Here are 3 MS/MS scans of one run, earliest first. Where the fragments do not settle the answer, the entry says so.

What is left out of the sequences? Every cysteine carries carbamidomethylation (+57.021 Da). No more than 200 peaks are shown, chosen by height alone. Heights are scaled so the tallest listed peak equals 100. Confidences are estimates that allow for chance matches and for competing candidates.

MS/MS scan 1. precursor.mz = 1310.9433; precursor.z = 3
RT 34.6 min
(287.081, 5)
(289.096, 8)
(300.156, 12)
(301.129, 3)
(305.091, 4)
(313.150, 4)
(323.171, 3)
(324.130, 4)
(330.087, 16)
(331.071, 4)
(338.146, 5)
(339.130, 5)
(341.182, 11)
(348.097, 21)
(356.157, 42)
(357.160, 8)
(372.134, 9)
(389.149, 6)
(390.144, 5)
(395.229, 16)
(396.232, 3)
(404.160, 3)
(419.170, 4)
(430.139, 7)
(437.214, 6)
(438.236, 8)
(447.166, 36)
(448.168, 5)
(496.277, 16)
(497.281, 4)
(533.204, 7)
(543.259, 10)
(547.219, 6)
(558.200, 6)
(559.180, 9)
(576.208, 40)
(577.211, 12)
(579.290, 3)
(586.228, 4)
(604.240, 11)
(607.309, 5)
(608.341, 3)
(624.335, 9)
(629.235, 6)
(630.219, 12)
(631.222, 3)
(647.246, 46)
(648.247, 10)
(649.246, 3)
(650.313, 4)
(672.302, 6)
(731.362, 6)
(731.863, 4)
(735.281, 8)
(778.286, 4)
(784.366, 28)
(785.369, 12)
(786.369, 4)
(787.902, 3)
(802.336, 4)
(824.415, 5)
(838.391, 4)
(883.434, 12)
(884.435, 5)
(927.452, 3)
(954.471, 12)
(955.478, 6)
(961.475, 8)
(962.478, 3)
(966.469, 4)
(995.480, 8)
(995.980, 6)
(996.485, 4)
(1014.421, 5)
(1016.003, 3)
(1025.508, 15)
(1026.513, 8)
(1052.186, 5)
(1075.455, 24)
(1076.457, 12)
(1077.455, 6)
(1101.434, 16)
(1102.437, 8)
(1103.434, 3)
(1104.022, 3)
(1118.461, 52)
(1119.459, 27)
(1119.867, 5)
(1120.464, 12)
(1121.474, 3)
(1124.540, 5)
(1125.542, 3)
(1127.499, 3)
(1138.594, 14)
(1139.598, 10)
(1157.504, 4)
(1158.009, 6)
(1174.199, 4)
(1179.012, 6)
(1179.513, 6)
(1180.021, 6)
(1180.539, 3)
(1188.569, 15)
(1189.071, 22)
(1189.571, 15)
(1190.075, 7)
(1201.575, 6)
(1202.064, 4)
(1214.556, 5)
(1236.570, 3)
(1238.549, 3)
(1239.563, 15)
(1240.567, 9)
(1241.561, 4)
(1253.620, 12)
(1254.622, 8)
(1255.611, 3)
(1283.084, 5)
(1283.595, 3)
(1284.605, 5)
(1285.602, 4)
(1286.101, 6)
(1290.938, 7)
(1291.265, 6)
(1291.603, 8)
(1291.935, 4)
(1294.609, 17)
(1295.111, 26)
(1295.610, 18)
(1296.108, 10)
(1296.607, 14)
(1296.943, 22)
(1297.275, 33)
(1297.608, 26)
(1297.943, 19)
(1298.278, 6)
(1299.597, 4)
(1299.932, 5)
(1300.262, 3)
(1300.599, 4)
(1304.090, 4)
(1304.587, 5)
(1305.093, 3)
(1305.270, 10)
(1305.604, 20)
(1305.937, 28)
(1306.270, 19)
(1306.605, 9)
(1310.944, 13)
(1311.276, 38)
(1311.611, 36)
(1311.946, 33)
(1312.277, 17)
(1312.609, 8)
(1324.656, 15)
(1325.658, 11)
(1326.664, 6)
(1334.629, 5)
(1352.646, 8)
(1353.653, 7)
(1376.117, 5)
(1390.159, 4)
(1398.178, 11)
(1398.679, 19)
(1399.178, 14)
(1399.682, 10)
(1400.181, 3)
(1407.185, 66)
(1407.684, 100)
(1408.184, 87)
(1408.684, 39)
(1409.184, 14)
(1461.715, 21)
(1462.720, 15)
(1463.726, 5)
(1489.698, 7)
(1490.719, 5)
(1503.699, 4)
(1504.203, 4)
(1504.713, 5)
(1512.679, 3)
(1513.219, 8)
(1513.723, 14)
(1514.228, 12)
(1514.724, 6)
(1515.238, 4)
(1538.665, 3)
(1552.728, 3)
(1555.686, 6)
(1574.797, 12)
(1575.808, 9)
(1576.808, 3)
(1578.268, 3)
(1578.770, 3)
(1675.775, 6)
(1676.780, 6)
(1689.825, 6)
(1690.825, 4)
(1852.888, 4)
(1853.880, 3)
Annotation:
| m/z | ion |
|---|---|
| 395.229 | y3 +FTK |
| 496.277 | y4 +T |
| 624.335 | y5 +Q |
| 784.366 | y6 +C |
| 883.434 | y7 +V |
| 954.471 | y8 +A |
| 1025.508 | y9 +A |
| 1138.594 | y10 +I |
| 1253.620 | y11 +D |
| 1324.656 | y12 +A |
| 1461.715 | y13 +H |
| 731.362 | y13++ |
| 1574.797 | y14 +I |
| 787.902 | y14++ |
| 1689.825 | y15 +D |
| 1852.888 | y16 +Y |
| 995.480 | y17++ +H |
| 1188.569 | y21++ |
| 1294.609 | y23++ +PD |
| 1407.185 | y25++ +PK |
| 1513.219 | y27++ +PD |
| 348.097 | b3 +[Carbamyl]-GSC |
| 447.166 | b4 +V |
| 576.208 | b5 +E |
| 647.246 | b6 +A |
| 778.286 | b7 +M |
| 1118.461 | b10 +KPD |
| 672.302 | b12++ +PK |
| 1555.686 | b14 +PD |
| 1179.012 | b21++ |
| 1304.090 | b23++ +IH |
| 607.309 | y5-NH3 |
| 1398.178 | y25-H2O++ |
| 330.087 | b3-H2O |
| 558.200 | b5-H2O |
| 629.235 | b6-H2O |
| 1101.434 | b10-NH3 |
| 1538.665 | b14-NH3 |
| 419.170 | a4 |
| 1305.270 | parent-NH3+++ |
| 1310.944 | parent+++ |
| 289.096 | internal CQ |
| 300.156 | internal VEA |
| 301.129 | internal HY |
| 324.130 | internal HAD |
| 341.182 | internal KPD |
| 372.134 | internal CQT-H2O |
| 389.149 | internal CVE |
| 390.144 | internal CQT |
| 437.214 | internal DIHA |
| 438.236 | internal KPDP |
| 608.341 | internal PKPDGL |
| 650.313 | internal PDPKPD |
| 396.232 | y3 M+1 |
| 448.168 | b4 M+1 |
| 497.281 | y4 M+1 |
| 577.211 | b5 M+1 |
| 648.247 | b6 M+1 |
| 649.246 | b6 M+2 |
| 731.863 | y13++ M+1 |
| 785.369 | y6 M+1 |
| 786.369 | y6 M+2 |
| 884.435 | y7 M+1 |
| 955.478 | y8 M+1 |
| 995.980 | y17++ M+1 |
| 996.485 | y17++ M+2 |
| 1026.513 | y9 M+1 |
| 1102.437 | b10-NH3 M+1 |
| 1103.434 | b10-NH3 M+2 |
| 1119.459 | b10 M+1 |
| 1120.464 | b10 M+2 |
| 1121.474 | b10 M+3 |
| 1139.598 | y10 M+1 |
| 1179.513 | b21++ M+1 |
| 1180.021 | b21++ M+2 |
| 1189.071 | y21++ M+1 |
| 1189.571 | y21++ M+2 |
| 1190.075 | y21++ M+3 |
| 1254.622 | y11 M+1 |
| 1295.111 | y23++ M+1 |
| 1295.610 | y23++ M+2 |
| 1296.108 | y23++ M+3 |
| 1304.587 | b23++ M+1 |
| 1305.093 | b23++ M+2 |
| 1305.604 | parent-NH3+++ M+1 |
| 1305.937 | parent-NH3+++ M+2 |
| 1306.270 | parent-NH3+++ M+3 |
| 1311.276 | parent+++ M+1 |
| 1311.611 | parent+++ M+2 |
| 1311.946 | parent+++ M+3 |
| 1325.658 | y12 M+1 |
| 1326.664 | y12 M+2 |
| 1398.679 | y25-H2O++ M+1 |
| 1399.178 | y25-H2O++ M+2 |
| 1399.682 | y25-H2O++ M+3 |
| 1407.684 | y25++ M+1 |
| 1408.184 | y25++ M+2 |
| 1408.684 | y25++ M+3 |
| 1462.720 | y13 M+1 |
| 1463.726 | y13 M+2 |
| 1513.723 | y27++ M+1 |
| 1514.228 | y27++ M+2 |
| 1514.724 | y27++ M+3 |
| 1575.808 | y14 M+1 |
| 1576.808 | y14 M+2 |
| 1690.825 | y15 M+1 |
| 1853.880 | y16 M+1 |
Interpretation: [Carbamyl]-GSCVEAMKPDPKPDGLSEHYDIHADIAAVCQTFTK
Chance of being right: 0.60

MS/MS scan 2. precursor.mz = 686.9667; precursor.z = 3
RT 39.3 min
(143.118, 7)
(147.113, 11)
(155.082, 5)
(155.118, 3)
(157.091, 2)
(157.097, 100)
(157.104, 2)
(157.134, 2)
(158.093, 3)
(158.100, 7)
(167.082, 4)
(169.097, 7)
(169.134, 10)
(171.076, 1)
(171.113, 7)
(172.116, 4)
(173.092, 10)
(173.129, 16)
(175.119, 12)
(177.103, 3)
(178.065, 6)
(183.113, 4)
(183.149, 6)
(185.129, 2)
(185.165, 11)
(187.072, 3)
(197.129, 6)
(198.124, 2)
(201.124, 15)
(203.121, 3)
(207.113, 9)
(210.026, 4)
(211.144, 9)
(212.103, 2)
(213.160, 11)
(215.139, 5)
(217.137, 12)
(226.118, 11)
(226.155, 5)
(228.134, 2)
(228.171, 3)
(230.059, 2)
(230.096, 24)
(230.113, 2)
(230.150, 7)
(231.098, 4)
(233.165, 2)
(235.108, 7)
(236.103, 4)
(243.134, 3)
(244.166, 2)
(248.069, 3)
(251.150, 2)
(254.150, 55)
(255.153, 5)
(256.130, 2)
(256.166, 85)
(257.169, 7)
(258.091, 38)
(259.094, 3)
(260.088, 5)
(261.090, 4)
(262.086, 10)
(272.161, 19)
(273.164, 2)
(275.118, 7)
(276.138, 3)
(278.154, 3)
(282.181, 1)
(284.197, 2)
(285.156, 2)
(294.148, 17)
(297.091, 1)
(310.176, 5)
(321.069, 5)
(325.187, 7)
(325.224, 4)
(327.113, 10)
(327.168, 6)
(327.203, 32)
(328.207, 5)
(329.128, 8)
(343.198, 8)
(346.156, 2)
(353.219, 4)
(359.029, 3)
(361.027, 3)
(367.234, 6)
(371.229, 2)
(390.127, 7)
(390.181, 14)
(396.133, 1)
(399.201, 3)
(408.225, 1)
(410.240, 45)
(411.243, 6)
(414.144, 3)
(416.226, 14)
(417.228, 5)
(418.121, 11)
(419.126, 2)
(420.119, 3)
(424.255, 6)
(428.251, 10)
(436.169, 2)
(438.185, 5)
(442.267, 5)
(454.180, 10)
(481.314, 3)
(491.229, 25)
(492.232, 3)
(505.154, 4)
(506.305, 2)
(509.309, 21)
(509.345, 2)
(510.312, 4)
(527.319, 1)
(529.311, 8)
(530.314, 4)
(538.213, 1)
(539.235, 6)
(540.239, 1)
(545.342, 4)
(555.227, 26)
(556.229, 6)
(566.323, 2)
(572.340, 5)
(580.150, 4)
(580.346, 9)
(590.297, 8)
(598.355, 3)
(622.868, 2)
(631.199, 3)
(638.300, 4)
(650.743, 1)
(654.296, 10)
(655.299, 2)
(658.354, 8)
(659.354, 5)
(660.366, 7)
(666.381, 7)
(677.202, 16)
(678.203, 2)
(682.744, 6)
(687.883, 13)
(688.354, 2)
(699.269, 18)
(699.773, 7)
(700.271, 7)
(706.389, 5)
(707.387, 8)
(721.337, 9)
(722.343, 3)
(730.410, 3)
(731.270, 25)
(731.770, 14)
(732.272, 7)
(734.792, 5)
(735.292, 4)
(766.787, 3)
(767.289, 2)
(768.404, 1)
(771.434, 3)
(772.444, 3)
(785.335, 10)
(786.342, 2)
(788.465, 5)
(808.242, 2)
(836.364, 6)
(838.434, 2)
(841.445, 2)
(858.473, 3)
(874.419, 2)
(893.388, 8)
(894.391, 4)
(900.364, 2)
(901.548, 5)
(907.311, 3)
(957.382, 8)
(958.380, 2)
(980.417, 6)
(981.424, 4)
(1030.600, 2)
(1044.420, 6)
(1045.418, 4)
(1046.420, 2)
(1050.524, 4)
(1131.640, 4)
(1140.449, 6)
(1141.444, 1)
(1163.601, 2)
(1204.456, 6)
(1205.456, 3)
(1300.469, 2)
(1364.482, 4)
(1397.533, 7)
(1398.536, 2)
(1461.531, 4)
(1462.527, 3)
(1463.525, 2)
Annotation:
| m/z | ion |
|---|---|
| 147.113 | y1 +K |
| 294.148 | y2 +M[Oxidation] |
| 454.180 | y3 +C |
| 555.227 | y4 +T |
| 654.296 | y5 +V |
| 785.335 | y6 +M |
| 900.364 | y7 +D |
| 957.382 | y8 +G |
| 1044.420 | y9 +S |
| 1204.456 | y10 +C |
| 1364.482 | y11 +C |
| 682.744 | y11++ |
| 1461.531 | y12 +P |
| 731.270 | y12++ |
| 766.787 | y13++ +A |
| 157.097 | b1 +[Carbamyl]-I |
| 256.166 | b2 +V |
| 327.203 | b3 +A |
| 428.251 | b4 +T |
| 527.319 | b5 +V |
| 598.355 | b6 +A |
| 230.150 | y2-CH4SO |
| 276.138 | y2-H2O |
| 390.181 | y3-CH4SO |
| 436.169 | y3-H2O |
| 491.229 | y4-CH4SO |
| 590.297 | y5-CH4SO |
| 721.337 | y6-CH4SO |
| 836.364 | y7-CH4SO |
| 893.388 | y8-CH4SO |
| 980.417 | y9-CH4SO |
| 1140.449 | y10-CH4SO |
| 650.743 | y11-CH4SO++ |
| 1397.533 | y12-CH4SO |
| 699.269 | y12-CH4SO++ |
| 734.792 | y13-CH4SO++ |
| 410.240 | b4-H2O |
| 509.309 | b5-H2O |
| 580.346 | b6-H2O |
| 228.171 | a2 |
| 254.150 | internal VAT-H2O |
| 260.088 | internal SGD |
| 272.161 | internal VAT |
| 329.128 | internal APC |
| 343.198 | internal ATVA |
| 371.229 | internal VATV |
| 418.121 | internal PCC |
| 420.119 | internal CSGD |
| 505.154 | internal PCCS |
| 677.202 | internal PCCSGD |
| 255.153 | internal VAT-H2O M+1 |
| 257.169 | b2 M+1 |
| 273.164 | internal VAT M+1 |
| 328.207 | b3 M+1 |
| 411.243 | b4-H2O M+1 |
| 419.126 | internal PCC M+1 |
| 492.232 | y4-CH4SO M+1 |
| 510.312 | b5-H2O M+1 |
| 556.229 | y4 M+1 |
| 655.299 | y5 M+1 |
| 678.203 | internal PCCSGD M+1 |
| 699.773 | y12-CH4SO++ M+1 |
| 700.271 | y12-CH4SO++ M+2 |
| 722.343 | y6-CH4SO M+1 |
| 731.770 | y12++ M+1 |
| 732.272 | y12++ M+2 |
| 735.292 | y13-CH4SO++ M+1 |
| 767.289 | y13++ M+1 |
| 786.342 | y6 M+1 |
| 894.391 | y8-CH4SO M+1 |
| 958.380 | y8 M+1 |
| 981.424 | y9-CH4SO M+1 |
| 1045.418 | y9 M+1 |
| 1046.420 | y9 M+2 |
| 1141.444 | y10-CH4SO M+1 |
| 1205.456 | y10 M+1 |
| 1398.536 | y12-CH4SO M+1 |
| 1462.527 | y12 M+1 |
| 1463.525 | y12 M+2 |
Interpretation: [Carbamyl]-IVATVAPCCSGDMVTCM[Oxidation]K
Chance of being right: 0.90
Mods: carbamylation on the N-terminus and oxidation on M17
Residues the ladder does not order: none

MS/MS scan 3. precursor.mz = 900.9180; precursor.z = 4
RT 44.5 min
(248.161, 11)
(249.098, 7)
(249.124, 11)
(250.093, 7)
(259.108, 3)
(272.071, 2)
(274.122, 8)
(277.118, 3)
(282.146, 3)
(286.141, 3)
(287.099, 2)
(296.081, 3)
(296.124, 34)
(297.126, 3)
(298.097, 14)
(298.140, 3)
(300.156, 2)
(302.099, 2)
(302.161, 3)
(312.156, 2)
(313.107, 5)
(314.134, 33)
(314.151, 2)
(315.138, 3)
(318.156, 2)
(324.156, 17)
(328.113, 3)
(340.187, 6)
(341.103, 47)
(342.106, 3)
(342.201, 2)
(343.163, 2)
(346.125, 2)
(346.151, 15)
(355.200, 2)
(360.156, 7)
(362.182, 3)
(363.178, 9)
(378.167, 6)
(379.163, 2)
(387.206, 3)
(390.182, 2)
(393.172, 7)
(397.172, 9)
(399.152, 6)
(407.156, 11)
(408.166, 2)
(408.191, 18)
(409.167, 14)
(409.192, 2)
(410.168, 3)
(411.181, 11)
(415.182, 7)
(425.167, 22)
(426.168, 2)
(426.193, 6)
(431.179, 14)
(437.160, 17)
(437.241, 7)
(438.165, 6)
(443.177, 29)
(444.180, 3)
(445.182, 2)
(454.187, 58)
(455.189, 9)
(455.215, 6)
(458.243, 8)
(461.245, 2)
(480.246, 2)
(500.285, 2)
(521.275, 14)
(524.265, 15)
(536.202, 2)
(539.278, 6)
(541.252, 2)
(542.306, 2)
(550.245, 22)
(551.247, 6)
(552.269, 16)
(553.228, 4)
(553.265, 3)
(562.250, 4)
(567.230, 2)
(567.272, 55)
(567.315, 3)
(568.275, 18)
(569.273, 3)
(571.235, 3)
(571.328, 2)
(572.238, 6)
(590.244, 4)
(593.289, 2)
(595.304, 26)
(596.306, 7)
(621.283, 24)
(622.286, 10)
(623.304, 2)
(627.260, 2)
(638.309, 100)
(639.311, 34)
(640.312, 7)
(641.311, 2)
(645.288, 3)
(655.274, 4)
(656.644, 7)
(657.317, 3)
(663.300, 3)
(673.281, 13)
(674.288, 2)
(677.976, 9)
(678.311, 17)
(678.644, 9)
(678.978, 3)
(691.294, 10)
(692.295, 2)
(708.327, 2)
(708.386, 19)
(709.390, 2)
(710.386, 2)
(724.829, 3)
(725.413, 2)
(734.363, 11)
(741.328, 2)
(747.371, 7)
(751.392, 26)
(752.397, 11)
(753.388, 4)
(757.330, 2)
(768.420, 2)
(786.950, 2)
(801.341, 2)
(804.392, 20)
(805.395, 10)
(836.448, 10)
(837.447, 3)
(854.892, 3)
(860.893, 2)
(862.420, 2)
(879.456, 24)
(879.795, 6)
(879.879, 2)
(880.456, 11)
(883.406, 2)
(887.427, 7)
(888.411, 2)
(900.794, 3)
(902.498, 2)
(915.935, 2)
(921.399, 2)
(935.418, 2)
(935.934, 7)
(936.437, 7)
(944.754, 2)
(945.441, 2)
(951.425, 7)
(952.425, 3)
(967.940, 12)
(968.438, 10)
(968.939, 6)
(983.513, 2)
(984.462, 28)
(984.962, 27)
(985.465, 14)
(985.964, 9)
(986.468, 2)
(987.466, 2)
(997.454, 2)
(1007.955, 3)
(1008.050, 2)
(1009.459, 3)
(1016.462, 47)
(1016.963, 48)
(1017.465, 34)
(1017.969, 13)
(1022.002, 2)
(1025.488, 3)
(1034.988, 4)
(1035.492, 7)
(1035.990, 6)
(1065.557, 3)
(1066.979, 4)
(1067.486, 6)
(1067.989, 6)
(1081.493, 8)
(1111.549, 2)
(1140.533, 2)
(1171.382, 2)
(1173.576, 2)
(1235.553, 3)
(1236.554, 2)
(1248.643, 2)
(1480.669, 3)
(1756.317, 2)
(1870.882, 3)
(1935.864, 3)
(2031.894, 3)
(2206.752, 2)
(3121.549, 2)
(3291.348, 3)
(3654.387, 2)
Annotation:
| m/z | ion |
|---|---|
| 248.161 | y2 +TK |
| 408.191 | y3 +C |
| 521.275 | y4 +L |
| 747.371 | y6 +PE |
| 804.392 | y7 +G |
| 951.425 | y8 +M[Oxidation] |
| 1235.553 | y10 +FH |
| 1480.669 | y13 +ASS |
| 854.892 | y15++ +LD |
| 967.940 | y17++ +PE |
| 1016.462 | y18++ +P |
| 677.976 | y18+++ |
| 1066.979 | y19++ +T |
| 341.103 | b2 +[Carbamyl]-HC |
| 454.187 | b3 +I |
| 567.272 | b4 +L |
| 638.309 | b5 +A |
| 751.392 | b6 +I |
| 879.456 | b7 +Q |
| 390.182 | y3-H2O |
| 887.427 | y8-CH4SO |
| 935.934 | y17-CH4SO++ |
| 984.462 | y18-CH4SO++ |
| 1007.955 | y18-NH3++ |
| 1034.988 | y19-CH4SO++ |
| 862.420 | b7-NH3 |
| 480.246 | b8-NH3++ |
| 313.107 | a2 |
| 426.193 | a3 |
| 539.278 | a4 |
| 249.124 | internal FT |
| 259.108 | internal EF-H2O |
| 274.122 | internal CI |
| 277.118 | internal EF |
| 296.124 | internal PDT-H2O |
| 300.156 | internal LDA |
| 314.134 | internal PDT |
| 324.156 | internal PPE |
| 328.113 | internal DTE-H2O |
| 340.187 | internal PEL |
| 346.125 | internal DTE |
| 360.156 | internal TEF-H2O |
| 378.167 | internal TEF |
| 387.206 | internal CIL |
| 437.241 | internal PPEL |
| 443.177 | internal PDTE |
| 455.215 | internal PELD |
| 458.243 | internal CILA |
| 552.269 | internal PPELD |
| 590.244 | internal PDTEF |
| 623.304 | internal PPELDA |
| 691.294 | internal PDTEFT |
| 297.126 | internal PDT-H2O M+1 |
| 315.138 | internal PDT M+1 |
| 342.106 | b2 M+1 |
| 409.192 | y3 M+1 |
| 444.180 | internal PDTE M+1 |
| 445.182 | internal PDTE M+2 |
| 455.189 | b3 M+1 |
| 568.275 | b4 M+1 |
| 639.311 | b5 M+1 |
| 640.312 | b5 M+2 |
| 641.311 | b5 M+3 |
| 678.311 | y18+++ M+1 |
| 678.644 | y18+++ M+2 |
| 678.978 | y18+++ M+3 |
| 692.295 | internal PDTEFT M+1 |
| 752.397 | b6 M+1 |
| 805.395 | y7 M+1 |
| 880.456 | b7 M+1 |
| 936.437 | y17-CH4SO++ M+1 |
| 952.425 | y8 M+1 |
| 968.438 | y17++ M+1 |
| 968.939 | y17++ M+2 |
| 984.962 | y18-CH4SO++ M+1 |
| 985.465 | y18-CH4SO++ M+2 |
| 985.964 | y18-CH4SO++ M+3 |
| 1016.963 | y18++ M+1 |
| 1017.465 | y18++ M+2 |
| 1017.969 | y18++ M+3 |
| 1035.492 | y19-CH4SO++ M+1 |
| 1035.990 | y19-CH4SO++ M+2 |
| 1067.486 | y19++ M+1 |
| 1067.989 | y19++ M+2 |
| 1236.554 | y10 M+1 |
Interpretation: [Carbamyl]-HCILAIQPDTEFTPPELDASSFHM[Oxidation]GPELCTK
Chance of being right: 0.90
Mods: carbamylation on the N-terminus and oxidation on M24
Residues the ladder does not order: H1-C2, P8-F12, P15-E16, L17-D18, A19-S21, F22-H23, P26-E27, T30-K31

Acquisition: Enzyme used for proteolysis: trypsin. MS2 spectra: HCD, acquired on Q Exactive.